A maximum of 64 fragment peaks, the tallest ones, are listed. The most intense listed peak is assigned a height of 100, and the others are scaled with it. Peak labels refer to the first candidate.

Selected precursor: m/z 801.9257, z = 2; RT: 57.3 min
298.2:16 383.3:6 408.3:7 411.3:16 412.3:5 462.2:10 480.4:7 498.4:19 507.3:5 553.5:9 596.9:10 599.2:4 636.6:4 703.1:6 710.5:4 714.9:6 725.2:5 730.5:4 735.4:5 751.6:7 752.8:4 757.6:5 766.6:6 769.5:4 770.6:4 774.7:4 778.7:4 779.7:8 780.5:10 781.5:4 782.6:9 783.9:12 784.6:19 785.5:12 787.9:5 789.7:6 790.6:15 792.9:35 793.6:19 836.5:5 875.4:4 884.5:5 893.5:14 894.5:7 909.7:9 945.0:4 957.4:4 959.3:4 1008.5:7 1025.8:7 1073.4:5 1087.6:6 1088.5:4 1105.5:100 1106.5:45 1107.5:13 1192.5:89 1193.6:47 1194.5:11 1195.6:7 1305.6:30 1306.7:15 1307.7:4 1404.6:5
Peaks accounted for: 408.3 (y3+ +NFK), 507.3 (y4+ +V), 735.4 (y6+ +VE), 836.5 (y7+ +T), 893.5 (y8+ +G), 1008.5 (y9+ +D), 1105.5 (y10+ +P), 553.5 (y10++), 1192.5 (y11+ +S), 596.9 (y11++), 1305.6 (y12+ +L), 1404.6 (y13+ +V), 298.2 (b3+ +TPV), 411.3 (b4+ +L), 498.4 (b5+ +S), 1195.6 (b12+), 875.4 (y8-H2O+), 1087.6 (y10-H2O+), 480.4 (b5-H2O+), 383.3 (a4+), 792.9 (precursor-H2O++), 412.3 (b4+ iso1), 894.5 (y8+ iso1), 1106.5 (y10+ iso1), 1193.6 (y11+ iso1), 1306.7 (y12+ iso1)
Proposed sequence: TPVLSPDGTVEVNFK
How sure: 65%
Runners-up: TPVISPDGTVEVNFK (30%)
Leucine and isoleucine cannot be told apart here.

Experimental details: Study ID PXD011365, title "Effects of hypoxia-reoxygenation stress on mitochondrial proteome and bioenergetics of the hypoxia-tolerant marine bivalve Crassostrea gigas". Sample: Magallana gigas. Conditions of this sample: material: gill mitochondria. Cleaved with trypsin. Fragmentation was carried out by CID. Expect fragment mass errors of up to 0.5 m/z.